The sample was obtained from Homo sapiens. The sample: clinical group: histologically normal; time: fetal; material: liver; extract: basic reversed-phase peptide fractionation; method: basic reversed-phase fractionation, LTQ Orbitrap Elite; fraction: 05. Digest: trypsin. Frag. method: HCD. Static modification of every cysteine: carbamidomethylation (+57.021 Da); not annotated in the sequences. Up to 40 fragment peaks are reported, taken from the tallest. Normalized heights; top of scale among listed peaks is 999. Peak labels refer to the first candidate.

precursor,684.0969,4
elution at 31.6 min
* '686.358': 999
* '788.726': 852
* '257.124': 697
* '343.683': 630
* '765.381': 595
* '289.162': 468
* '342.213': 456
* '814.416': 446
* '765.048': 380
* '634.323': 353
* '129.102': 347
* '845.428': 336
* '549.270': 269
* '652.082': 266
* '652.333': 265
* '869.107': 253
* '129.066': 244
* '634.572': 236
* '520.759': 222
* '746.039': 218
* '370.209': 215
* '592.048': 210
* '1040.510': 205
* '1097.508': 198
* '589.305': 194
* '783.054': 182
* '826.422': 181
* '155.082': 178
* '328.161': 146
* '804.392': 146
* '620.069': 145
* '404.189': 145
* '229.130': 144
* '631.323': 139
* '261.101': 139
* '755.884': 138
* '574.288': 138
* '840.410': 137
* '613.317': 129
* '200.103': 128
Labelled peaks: y3 289.16 | y4 404.19 | y6 589.31 | y7 686.36 | y7²⁺ 343.68 | y9 814.42 | y11 1040.51 | y11²⁺ 520.76 | y12²⁺ 549.27 | y13²⁺ 613.32 | y16²⁺ 755.88 | y23³⁺ 746.04 | y24³⁺ 765.05 | y25³⁺ 788.73 | y26³⁺ 826.42 | y27³⁺ 845.43 | y27⁴⁺ 634.32 | y28³⁺ 869.11 | y28⁴⁺ 652.08 | b2 129.07 | b3 200.10 | b4 257.12 | b5 370.21 | y17-H2O²⁺ 804.39 | a4 229.13 | a5 342.21 | int(GP) 155.08 | y27⁴⁺+i 634.57 | y28⁴⁺+i 652.33 | y24³⁺+i 765.38
First choice: GAAGIAGPKGDRGDVGEKGPEGAPGKDGGR, 99%
Elemental formula: C112H185N39O41 | Calculated mass: 2732.3590 Da | Matched intensity: 85% | Bonds covered: 15 of 29 | Organism: Homo sapiens | Precursor neutral mass: 2732.358 Da | Order not shown by the fragments: G1-A2, P8-D14, V15-E17, P20-E21, G22-A23, G25-K26, G28-R30